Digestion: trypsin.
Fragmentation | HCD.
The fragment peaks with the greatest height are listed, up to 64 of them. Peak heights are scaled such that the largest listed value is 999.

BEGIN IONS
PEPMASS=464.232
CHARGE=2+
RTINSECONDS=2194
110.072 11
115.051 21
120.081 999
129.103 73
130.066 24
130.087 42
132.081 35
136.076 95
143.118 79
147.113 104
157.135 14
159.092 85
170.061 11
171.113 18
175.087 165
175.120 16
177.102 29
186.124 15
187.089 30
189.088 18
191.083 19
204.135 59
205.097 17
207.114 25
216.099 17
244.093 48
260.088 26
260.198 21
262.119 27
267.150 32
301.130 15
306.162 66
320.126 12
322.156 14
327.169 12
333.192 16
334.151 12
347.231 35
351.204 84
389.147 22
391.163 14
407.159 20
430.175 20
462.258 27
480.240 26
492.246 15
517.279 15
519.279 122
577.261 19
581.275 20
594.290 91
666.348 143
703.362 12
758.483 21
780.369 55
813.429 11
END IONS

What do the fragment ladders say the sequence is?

The precursor is at m/z 464.232, its charge is 2+, and its neutral mass is 926.449 Da.

Stepping through the y ions from the C-terminus, beginning from water plus a proton (19.018):
y1 147.113: +128.095 = K
y2 260.198: +113.085 = L/I
y3 347.231: +87.033 = S
y4 462.258: +115.027 = D
y5 519.279: +57.021 = G
y6 666.348: +147.069 = F
End of the y ladder to MH+: 261.11 = maybe F + N; order not shown

b ions read from the N-terminal end; the starting point is a proton (1.007):
b 115.051: +114.044 = tentatively N, or G + G
b 262.119: +147.068 = F

Reading, N- to C-terminus: <114.044>FFGDSLK (unresolved stretches are given as masses). L = Leu or Ile.

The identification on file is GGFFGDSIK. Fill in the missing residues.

- GG: calculated 114.043, observed 114.044
Its calculated mass is 926.450 Da, and the precursor gives 926.449.

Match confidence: almost certain
Peak labels: b2 (115.051), immonium F (120.081), y1-H2O (129.103), y1-NH3 (130.087), y1 (147.113), GF-CO internal (177.102), GF internal (205.097), GDS internal (260.088), y2 (260.198), b3 (262.119), FGD internal (320.126), y3 (347.231), FGDS internal (407.159), y4 (462.258), y5 (519.279), y6 (666.348)